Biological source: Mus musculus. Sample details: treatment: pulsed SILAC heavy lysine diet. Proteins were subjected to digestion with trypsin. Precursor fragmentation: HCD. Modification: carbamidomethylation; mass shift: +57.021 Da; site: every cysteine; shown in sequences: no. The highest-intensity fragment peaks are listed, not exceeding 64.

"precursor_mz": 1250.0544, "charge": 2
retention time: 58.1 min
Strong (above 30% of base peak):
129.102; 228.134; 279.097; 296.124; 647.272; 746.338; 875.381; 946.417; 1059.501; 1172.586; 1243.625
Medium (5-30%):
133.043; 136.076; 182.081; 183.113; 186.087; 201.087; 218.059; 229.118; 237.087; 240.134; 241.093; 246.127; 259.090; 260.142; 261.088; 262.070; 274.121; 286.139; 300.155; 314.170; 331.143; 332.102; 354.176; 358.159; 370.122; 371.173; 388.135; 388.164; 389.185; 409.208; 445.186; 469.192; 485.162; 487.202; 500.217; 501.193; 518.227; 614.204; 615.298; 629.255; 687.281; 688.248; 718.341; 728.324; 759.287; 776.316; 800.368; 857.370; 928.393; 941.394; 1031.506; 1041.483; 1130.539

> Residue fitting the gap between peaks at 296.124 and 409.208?
A residue mass of 113.084, that of leucine or isoleucine (L/I), matches the observed gap of 113.084.

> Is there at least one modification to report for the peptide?
No reportable modification.

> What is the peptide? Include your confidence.
MKEEEVEALLAGQEDSNGCINY [99%]

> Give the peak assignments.
immonium C(cam) (133.043), immonium Y (136.076), y1 (182.081), GQ internal (186.087), EA internal (201.087), GC internal (218.059), IN internal (228.134), EV internal (229.118), CI-CO internal (246.127), EE internal (259.090), b2 (260.142), CI internal (274.121), y2-NH3 (279.097), y2 (296.124), VEA internal (300.155), EAL internal (314.170), GCI internal (331.143), NGC internal (332.102), EEV internal (358.159), EEE-H2O internal (370.122), b3-H2O (371.173), EEE internal (388.135), CIN internal (388.164), b3 (389.185), y3 (409.208), NGCI internal (445.186), EEEV internal (487.202), b4-H2O (500.217), b4 (518.227), b5-H2O (629.255), b5 (647.272), a6 (718.341), b6-H2O (728.324), b6 (746.338), b7-H2O (857.370), b7 (875.381), b8 (946.417), a9 (1031.506), b9-H2O (1041.483), b9 (1059.501), b10 (1172.586), b11 (1243.625)

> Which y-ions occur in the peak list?
y1, y2 and y3.

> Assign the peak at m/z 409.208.
m/z 409.208: y3, the last 3 residues (INY), charge 1+.

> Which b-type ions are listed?
b2, b3, b4, b5, b6, b7, b8, b9, b10 and b11.